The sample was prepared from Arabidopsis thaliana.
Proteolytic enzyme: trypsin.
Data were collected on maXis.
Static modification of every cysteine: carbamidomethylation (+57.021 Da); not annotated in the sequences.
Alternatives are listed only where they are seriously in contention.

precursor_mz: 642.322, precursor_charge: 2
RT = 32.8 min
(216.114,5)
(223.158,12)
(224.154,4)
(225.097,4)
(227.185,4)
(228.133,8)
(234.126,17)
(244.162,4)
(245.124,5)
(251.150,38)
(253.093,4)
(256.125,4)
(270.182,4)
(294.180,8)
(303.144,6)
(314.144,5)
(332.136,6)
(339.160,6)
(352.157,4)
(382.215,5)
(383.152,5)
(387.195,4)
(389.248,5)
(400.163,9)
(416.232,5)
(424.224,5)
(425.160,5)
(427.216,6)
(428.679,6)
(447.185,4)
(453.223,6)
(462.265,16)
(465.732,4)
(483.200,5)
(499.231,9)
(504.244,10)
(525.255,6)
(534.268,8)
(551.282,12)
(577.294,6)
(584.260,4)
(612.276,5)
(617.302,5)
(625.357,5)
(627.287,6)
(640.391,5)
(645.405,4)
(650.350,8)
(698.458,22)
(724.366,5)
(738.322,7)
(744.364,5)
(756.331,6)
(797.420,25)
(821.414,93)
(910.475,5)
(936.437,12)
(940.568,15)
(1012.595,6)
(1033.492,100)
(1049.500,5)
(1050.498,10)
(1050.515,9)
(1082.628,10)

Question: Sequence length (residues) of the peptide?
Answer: 11 residues long.

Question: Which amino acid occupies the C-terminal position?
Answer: R (arginine).

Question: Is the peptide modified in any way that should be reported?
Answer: No, none.

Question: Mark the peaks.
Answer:
a2: 223.158
y2-NH3: 245.124
b2: 251.150
internal-PFDS: 447.185
y4: 462.265
y5: 577.294
y6: 724.366
y7: 821.414
y8: 936.437
y9: 1033.492

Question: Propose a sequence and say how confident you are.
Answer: LHPDPFDSISR, probability 99%

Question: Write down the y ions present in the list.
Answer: y4, y5, y6, y7, y8 and y9.

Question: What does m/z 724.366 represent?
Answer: m/z 724.366 corresponds to y6, i.e. the last 6 residues (FDSISR), charge 1+.

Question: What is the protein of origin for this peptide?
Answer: DNA polymerase alpha subunit B (Q9FXC8), residues 121 to 131 (not unique: other genes encoding it, 5).

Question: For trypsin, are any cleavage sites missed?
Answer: Zero missed sites.